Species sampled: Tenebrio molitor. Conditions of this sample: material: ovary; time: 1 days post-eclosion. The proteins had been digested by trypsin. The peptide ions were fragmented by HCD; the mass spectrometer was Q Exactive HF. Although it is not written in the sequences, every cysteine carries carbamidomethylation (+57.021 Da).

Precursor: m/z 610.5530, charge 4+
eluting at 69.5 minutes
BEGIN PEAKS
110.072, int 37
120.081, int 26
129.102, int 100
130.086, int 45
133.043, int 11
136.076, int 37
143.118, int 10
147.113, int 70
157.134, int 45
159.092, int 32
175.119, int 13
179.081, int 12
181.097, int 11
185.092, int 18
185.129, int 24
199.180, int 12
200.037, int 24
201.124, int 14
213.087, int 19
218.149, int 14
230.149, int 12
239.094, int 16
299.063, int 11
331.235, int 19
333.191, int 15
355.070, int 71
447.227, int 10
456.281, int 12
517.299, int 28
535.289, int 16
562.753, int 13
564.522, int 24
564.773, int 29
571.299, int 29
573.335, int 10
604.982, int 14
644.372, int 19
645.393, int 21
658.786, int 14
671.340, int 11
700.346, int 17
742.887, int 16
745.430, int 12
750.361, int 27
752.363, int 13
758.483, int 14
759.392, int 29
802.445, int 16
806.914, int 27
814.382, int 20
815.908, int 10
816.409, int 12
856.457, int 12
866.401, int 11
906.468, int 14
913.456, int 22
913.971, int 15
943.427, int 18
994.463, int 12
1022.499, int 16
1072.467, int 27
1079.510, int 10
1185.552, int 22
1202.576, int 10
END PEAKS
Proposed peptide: LAPDGCNVQYRPEHGPLTTWK
Estimated probability: 99%
PTMs: only the fixed ones
Precursor mass error: +1.1 ppm
Bonds covered: 10 of 20
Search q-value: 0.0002
Protein match: Large ribosomal subunit protein uL16 (GEV33_008375, A0A8J6LBK8)
Protein's organism: Tenebrio molitor
Order taken from the database: L1-A2, D4-N7, Y10-H14, P16-L17
Interpreted peaks: 110.07 imm H, 129.10 y1-18, 130.09 y1-17, 133.04 imm C(cam), 136.08 imm Y, 147.11 y1, 157.13 a2, 159.09 imm W, 185.13 b2, 333.19 y2, 535.29 y4, 564.52 y19^4+, 564.77 y19^4+ 13C, 571.30 y14^3+, 742.89 y12^2+, 745.43 y6, 752.36 y19^3+, 802.45 y7, 806.91 y13^2+, 856.46 y14^2+, 994.46 b18-18^2+, 1079.51 y18^2+
Further peaks fit a co-eluting peptide: RLWDENEELKADLAK, charge 3, m/z 610.65; its peaks: 218.15 y2, 331.24 y3, 517.30 y5, 645.39 y6, 700.35 b5, 758.48 y7, 814.38 b6, 943.43 b7, 1072.47 b8, 1185.55 b9